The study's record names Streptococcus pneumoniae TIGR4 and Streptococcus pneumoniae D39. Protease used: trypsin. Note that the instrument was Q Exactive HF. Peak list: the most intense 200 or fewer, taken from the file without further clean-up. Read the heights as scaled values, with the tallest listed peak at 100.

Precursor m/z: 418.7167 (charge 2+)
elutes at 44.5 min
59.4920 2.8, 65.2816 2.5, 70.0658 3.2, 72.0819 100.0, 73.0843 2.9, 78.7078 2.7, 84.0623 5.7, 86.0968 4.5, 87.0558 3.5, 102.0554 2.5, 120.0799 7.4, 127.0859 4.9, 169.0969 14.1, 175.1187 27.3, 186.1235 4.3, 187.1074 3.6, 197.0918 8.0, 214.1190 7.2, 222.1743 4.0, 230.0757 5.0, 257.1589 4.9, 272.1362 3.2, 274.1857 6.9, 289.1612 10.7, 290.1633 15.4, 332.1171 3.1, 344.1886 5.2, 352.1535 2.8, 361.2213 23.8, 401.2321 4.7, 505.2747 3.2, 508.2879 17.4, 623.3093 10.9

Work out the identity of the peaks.
y1 at 175.1187; y2 at 274.1857; y3 at 361.2213; y4 at 508.2879; y5 at 623.3093; b2 at 214.1190; y2-NH3 at 257.1589; y3-NH3 at 344.1886; b2-NH3 at 197.0918; a2 at 186.1235; internal-SV-H2O at 169.0969; internal-SV at 187.1074; internal-ND at 230.0757; immonium V at 72.0819; immonium N at 87.0558; immonium F at 120.0799; immonium V isotope at 73.0843

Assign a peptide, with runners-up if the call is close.
VNDFSVR (prob. 99%)